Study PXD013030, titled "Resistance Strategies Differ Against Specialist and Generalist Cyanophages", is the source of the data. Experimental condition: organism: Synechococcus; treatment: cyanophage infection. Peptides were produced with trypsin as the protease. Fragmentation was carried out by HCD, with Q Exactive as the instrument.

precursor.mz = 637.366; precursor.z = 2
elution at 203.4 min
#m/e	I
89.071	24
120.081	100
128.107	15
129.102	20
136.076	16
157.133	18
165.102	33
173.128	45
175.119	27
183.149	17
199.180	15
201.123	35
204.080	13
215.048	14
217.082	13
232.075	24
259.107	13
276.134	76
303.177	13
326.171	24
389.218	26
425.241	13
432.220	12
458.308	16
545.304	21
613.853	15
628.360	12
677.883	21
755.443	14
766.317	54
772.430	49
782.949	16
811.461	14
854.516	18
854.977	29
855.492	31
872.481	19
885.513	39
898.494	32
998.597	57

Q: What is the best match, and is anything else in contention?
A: FQLINILEQR
How sure: firm, 99%

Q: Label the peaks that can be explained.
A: 120.081 imm F, 175.119 y1, 259.107 b2-NH3, 276.134 b2, 303.177 y2, 389.218 b3, 432.220 y3, 545.304 y4, 628.360 precursor-H2O^2, 772.430 y6, 885.513 y7, 998.597 y8